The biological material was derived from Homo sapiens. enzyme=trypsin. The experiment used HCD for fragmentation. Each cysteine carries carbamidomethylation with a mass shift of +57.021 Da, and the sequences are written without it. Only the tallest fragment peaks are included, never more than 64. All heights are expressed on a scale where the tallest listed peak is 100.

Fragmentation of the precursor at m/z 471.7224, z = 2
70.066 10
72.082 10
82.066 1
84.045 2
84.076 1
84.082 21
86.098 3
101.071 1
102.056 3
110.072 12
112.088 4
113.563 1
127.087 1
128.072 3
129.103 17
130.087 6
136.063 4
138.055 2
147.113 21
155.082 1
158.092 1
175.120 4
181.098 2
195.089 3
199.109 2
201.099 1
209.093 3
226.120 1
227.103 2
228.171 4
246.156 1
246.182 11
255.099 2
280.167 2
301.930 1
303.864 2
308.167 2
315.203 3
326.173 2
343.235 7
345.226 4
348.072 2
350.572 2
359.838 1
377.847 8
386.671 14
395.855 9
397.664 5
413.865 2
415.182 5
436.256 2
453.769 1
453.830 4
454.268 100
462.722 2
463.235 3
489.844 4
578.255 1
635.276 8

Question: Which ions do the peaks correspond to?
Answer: 175.120 is y1, 578.255 is y5, 635.276 is y6, 386.671 is y7^2, 415.182 is y8^2, 158.092 is y1-17, 462.722 is precursor-18^2, 86.098 is immonium L/I, 110.072 is immonium H, 112.088 is immonium R-17

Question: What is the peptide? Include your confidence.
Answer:
1. LGHGDSNSR: confident, 99%

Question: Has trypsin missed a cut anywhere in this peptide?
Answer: No missed cleavages.

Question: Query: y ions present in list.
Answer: y1, y5, y6, y7 and y8.

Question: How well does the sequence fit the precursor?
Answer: Against the calculated m/z of 471.7230, the error is -1.3 ppm.